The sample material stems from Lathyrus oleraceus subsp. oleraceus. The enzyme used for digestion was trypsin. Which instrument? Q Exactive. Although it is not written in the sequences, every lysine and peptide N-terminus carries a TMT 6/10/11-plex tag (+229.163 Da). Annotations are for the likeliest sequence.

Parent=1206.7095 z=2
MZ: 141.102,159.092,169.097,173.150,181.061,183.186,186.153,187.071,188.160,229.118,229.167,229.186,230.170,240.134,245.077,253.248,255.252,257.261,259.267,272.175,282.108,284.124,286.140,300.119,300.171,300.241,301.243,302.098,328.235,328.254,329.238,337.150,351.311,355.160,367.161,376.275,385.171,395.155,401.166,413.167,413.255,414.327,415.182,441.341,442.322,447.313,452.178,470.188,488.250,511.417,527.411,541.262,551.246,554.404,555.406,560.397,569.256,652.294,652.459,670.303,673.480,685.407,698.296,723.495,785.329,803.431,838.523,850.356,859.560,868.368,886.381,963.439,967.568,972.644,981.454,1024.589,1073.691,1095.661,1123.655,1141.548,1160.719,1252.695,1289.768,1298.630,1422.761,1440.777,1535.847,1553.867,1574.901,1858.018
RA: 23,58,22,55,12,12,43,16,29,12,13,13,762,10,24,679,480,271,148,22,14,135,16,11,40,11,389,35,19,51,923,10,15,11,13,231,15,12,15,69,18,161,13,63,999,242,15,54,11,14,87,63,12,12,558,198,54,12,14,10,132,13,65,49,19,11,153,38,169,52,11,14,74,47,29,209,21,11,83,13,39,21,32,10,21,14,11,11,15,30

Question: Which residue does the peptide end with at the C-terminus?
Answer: K (lysine).

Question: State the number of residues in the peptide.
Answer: A total of 18 residues.

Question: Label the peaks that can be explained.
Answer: 141.10 [internal PA-CO]; 159.09 [immonium W]; 169.10 [internal PA]; 187.07 [internal AD]; 229.12 [internal VE]; 230.17 [cleaved tag]; 245.08 [internal DE]; 272.18 [internal IW-CO]; 284.12 [internal PAD]; 286.14 [internal EGV]; 300.17 [internal IW]; 301.24 [a1]; 302.10 [internal DEG]; 329.24 [b1]; 376.28 [y1]; 401.17 [internal DEGV]; 413.17 [internal PADE]; 413.26 [internal IWL]; 414.33 [a2]; 415.18 [internal EGVE]; 442.32 [b2]; 447.31 [y2]; 470.19 [internal PADEG]; 488.25 [internal STIW]; 527.41 [a3]; 555.41 [b3]; 560.40 [y3]; 569.26 [internal PADEGV]; 652.46 [b4]; 673.48 [y4]; 723.50 [b5]; 838.52 [b6]; 859.56 [y5]; 967.57 [b7]; 972.64 [y6]; 1024.59 [b8]; 1073.69 [y7]; 1095.66 [a9]; 1123.66 [b9]; 1160.72 [y8]; 1252.70 [b10]; 1289.77 [y9]; 1422.76 [b12-H2O]; 1440.78 [b12]; 1535.85 [b13-H2O]; 1553.87 [b13]; 1574.90 [y12]; 1858.02 [y15]

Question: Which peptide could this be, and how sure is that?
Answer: VILPADEGVESTIWLLAK
Reliability: 99%

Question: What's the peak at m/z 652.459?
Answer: The identity of the m/z 652.459 peak is b4: the first 4 residues (VILP), charge 1+.

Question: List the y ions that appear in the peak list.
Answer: y1, y2, y3, y4, y5, y6, y7, y8, y9, y12 and y15.

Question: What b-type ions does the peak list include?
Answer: b1, b2, b3, b4, b5, b6, b7, b8, b9, b10, b12 and b13.

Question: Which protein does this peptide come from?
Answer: Seed linoleate 9S-lipoxygenase-2 (LOX1.2, P14856, Pisum sativum), residues 491 to 508; it is shared, with other genes numbering 2.